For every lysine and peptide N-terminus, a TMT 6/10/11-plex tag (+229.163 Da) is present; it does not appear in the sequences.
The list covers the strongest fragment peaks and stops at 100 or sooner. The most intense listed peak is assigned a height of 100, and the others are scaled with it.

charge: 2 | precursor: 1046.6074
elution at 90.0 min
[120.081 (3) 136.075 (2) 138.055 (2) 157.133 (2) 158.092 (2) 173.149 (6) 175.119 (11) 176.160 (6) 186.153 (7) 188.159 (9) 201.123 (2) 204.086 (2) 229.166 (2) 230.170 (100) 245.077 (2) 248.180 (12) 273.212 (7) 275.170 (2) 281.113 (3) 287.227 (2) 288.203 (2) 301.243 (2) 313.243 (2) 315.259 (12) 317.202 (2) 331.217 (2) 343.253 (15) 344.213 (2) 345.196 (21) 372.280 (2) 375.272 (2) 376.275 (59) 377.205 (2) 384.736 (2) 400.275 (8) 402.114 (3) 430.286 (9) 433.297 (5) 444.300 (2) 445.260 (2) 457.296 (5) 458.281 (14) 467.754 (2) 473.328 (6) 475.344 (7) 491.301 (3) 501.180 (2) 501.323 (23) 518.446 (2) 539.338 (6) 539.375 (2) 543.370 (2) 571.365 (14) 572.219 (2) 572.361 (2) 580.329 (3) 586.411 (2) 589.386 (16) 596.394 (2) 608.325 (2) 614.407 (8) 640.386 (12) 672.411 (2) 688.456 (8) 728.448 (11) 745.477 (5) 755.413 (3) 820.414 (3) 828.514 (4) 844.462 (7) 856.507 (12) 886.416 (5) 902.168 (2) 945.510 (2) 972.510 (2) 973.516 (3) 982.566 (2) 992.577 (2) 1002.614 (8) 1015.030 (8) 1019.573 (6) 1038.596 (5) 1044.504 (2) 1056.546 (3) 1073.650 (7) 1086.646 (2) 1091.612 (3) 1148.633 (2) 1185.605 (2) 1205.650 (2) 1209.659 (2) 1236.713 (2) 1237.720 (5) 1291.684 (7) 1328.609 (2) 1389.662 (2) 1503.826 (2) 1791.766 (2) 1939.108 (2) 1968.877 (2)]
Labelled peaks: 376.28 = y1, 475.34 = y2, 589.39 = y3, 688.46 = y4, 1002.61 = y8, 1073.65 = y9, 1236.71 = y10, 343.25 = b1, 400.28 = b2, 501.32 = b3, 614.41 = b4, 728.45 = b5, 856.51 = b6, 1019.57 = b7, 1291.68 = b11, 1503.83 = b13, 572.36 = y3-NH3, 596.39 = b4-H2O, 315.26 = a1, 372.28 = a2, 473.33 = a3, 586.41 = a4, 828.51 = a6, 136.08 = Imm-Y, 230.17 = cleaved tag
Suggested sequence: LGTINQYAGGSIVNVK (confidence 99%)
Formula: C88[13C]8H160N22[15N]2O27 | Calculated monoisotopic mass: 2091.2094 Da | Precursor mass error: -4.4 ppm | Matched intensity: 53% | Backbone bonds with an ion: 13 of 15 | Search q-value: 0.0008 | Protein's organism: Drosophila melanogaster | Precursor neutral mass: 2091.200 Da | Residues whose order the peaks leave open: G9-S11

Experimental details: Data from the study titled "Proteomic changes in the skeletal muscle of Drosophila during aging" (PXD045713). Sample origin: Drosophila melanogaster. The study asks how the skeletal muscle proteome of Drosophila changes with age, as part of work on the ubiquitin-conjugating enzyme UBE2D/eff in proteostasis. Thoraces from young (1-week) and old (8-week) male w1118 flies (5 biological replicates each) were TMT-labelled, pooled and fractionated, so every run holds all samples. Recorded for this sample: run type: fraction series; strain: w1118; material: thorax (skeletal muscle), male; mixed conditions: age 1 week and 8 weeks; fraction: 10. Digest: trypsin. Which instrument and fragmentation? Orbitrap Fusion and HCD.